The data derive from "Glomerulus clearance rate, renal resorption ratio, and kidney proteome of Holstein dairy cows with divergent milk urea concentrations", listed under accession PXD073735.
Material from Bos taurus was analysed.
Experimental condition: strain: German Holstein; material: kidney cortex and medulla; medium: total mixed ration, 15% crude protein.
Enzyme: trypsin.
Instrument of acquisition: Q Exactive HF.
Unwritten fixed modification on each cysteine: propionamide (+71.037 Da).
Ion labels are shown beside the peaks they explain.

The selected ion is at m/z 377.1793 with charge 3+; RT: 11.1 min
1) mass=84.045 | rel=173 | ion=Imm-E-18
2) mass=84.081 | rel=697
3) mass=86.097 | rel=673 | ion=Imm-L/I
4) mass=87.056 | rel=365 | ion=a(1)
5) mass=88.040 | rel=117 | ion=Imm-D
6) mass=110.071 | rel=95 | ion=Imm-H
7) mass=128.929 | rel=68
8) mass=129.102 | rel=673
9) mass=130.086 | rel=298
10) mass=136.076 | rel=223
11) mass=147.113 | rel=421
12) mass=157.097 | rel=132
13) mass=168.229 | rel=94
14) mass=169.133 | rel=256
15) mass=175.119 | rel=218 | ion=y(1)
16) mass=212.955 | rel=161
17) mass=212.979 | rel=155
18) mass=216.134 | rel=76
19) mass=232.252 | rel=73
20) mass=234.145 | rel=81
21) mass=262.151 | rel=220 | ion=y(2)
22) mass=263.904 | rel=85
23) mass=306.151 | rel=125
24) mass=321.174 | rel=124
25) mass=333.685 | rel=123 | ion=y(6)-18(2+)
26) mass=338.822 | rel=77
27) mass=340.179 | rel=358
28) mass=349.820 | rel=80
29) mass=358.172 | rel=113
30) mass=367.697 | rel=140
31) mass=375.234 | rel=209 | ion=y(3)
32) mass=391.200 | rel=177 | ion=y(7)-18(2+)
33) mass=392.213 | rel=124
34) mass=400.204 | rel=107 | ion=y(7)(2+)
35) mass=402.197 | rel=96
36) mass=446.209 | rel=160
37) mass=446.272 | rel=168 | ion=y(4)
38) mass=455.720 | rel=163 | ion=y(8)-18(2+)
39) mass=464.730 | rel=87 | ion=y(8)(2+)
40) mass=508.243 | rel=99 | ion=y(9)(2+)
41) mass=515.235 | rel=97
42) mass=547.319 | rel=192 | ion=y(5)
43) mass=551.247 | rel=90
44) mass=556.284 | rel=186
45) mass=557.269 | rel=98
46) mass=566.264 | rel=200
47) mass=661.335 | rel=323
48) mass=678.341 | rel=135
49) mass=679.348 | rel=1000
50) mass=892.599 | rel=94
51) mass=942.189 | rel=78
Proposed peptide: NSEDHTALSR
ID confidence: secure, 99%
Next best: -
Modified residues: none | Precursor mass error: +0.1 ppm | Precursor neutral mass: 1128.516 Da | Termini: one end was not made by the enzyme | Order not shown by the fragments: D4-H5